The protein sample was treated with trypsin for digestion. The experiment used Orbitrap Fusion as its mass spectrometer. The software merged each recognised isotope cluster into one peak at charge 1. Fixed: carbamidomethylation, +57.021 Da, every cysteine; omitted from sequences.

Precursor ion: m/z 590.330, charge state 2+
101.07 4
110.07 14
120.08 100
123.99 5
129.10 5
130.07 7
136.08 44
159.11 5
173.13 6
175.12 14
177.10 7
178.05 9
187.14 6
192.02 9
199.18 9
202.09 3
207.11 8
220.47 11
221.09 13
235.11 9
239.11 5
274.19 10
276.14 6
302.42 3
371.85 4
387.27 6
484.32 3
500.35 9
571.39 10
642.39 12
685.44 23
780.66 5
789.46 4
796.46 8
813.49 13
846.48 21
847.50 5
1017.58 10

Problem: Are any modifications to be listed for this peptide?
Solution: Negative.

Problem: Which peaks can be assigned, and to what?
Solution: 120.08 [immonium F], 175.12 [y1], 207.11 [a2], 235.11 [b2], 274.19 [y2], 387.27 [y3], 484.32 [y4], 642.39 [y6], 789.46 [y7], 846.48 [y8]

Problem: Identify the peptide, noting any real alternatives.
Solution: FSVGFGTPLVR
Probability: 0.99